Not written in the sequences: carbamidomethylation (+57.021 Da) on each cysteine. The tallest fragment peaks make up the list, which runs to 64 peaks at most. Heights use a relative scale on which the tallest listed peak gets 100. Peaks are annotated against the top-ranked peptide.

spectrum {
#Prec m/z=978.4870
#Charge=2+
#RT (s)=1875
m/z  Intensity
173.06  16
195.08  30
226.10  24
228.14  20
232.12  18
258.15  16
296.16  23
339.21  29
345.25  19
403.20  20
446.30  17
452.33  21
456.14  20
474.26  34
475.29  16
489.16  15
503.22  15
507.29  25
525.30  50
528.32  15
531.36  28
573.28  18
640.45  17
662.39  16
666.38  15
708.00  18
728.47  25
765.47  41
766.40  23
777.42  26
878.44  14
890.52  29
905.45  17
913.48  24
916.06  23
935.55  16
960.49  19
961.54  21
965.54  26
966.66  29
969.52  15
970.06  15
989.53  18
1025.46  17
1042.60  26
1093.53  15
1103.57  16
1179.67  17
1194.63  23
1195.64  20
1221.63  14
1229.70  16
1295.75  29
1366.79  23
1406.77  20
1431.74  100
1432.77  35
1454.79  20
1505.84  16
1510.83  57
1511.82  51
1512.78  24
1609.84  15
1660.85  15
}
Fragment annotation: 777.42 [y6], 890.52 [y7], 989.53 [y8], 1221.63 [y10], 1431.74 [y12], 1660.85 [y15], 195.08 [b2], 296.16 [b3], 525.30 [b6], 1179.67 [b12], 905.45 [b17^2], 258.15 [y2-17], 573.28 [y5-18], 1103.57 [y9-17], 507.29 [b6-18], 969.52 [p-18^2], 1432.77 [y12 13C]
Rank 1: GHTTGAPITMVIWNSDQK
Confidence: 90%
Other possibilities: none found
Modifications: none | Formula: C85H134N24O27S | Calculated mass: 1954.9571 Da | Matched intensity: 31% | Bonds covered: 8 of 17 | Residues whose order the peaks leave open: G1-H2, T4-A6, P7-I8, T9-M10, W13-Q17

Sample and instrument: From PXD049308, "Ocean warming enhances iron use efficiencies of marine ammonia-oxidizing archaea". Organism: Nitrosopumilus maritimus SCM1. Proteins were digested with trypsin. MS instrument: Orbitrap Fusion. Fragment masses are of low resolution, good to about 0.5 m/z.